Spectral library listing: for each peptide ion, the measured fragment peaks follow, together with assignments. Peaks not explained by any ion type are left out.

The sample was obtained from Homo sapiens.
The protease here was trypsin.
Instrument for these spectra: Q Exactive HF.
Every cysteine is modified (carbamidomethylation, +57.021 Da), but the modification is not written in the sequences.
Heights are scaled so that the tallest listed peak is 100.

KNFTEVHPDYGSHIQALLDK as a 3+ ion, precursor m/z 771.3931
129.102 (100) (y1-H2O)
110.072 (58) (immonium H)
1456.742 (46) (y13)
262.140 (35) (y2)
728.875 (32) (y13^2+)
226.119 (31) (b2-NH3)
375.223 (26) (y3)
147.113 (23) (y1)
856.431 (22) (b7)
120.081 (21) (immonium F)
136.076 (21) (immonium Y)
687.403 (13) (y6)
130.087 (11) (y1-NH3)
488.309 (11) (y4)
559.346 (10) (y5)
828.436 (8) (a7)
961.981 (7) (y17^2+)
800.494 (7) (y7)
719.367 (7) (b6)
Confidence in the match: near certain

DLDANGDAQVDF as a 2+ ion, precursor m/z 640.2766
120.081 (100) (immonium F)
166.087 (63) (y1)
201.124 (61) (a2)
281.114 (46) (y2)
229.119 (29) (b2)
344.146 (28) (b3)
263.103 (17) (y2-H2O)
215.103 (16) (int VD)
358.136 (11) (int DANG)
200.103 (11) (int AQ)
187.108 (8) (int VD-CO)
415.183 (8) (b4)
755.288 (8) (b8-NH3)
187.072 (8) (int DA)
701.275 (7) (b7)
569.221 (7) (b6-NH3)
326.135 (6) (b3-H2O)
397.173 (6) (b4-H2O)
684.250 (6) (b7-NH3)
287.099 (6) (int NGD)
754.301 (5) (b8-H2O)
211.108 (5) (b2-H2O)
244.093 (5) (int GDA)
159.077 (5) (int DA-CO)
529.225 (5) (b5)
772.313 (4) (b8)
301.115 (4) (int DAN)
343.162 (4) (int QVD)
172.072 (4) (int NG)
414.200 (4) (int LDAN)
243.109 (4) (int ANG)
315.131 (4) (int DAQ)
586.249 (4) (b6)
512.201 (4) (b5-NH3)
Confidence in the match: near certain

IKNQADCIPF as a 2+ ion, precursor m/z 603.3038
263.139 (100) (y2)
830.382 (7) (b7)
243.109 (5) (int NQ)
813.358 (5) (b7-NH3)
943.468 (4) (b8)
429.174 (4) (int NQAD)
120.081 (4) (immonium F)
670.354 (4) (b6)
133.043 (4) (immonium C(cam))
915.475 (3) (a8)
926.444 (3) (b8-NH3)
314.147 (3) (int NQA)
347.102 (2) (int ADC)
276.065 (2) (int DC)
166.087 (2) (y1)
242.187 (2) (b2)
555.326 (2) (b5)
246.127 (2) (int CI-CO)
315.130 (2) (int QAD)
802.389 (2) (a7)
274.122 (2) (int CI)
389.150 (2) (int DCI)
538.299 (1) (b5-NH3)
211.145 (1) (int IP)
484.289 (1) (b4)
467.264 (1) (b4-NH3)
183.150 (1) (int IP-CO)
335.681 (1) (b6^2+)
Confidence in the match: near certain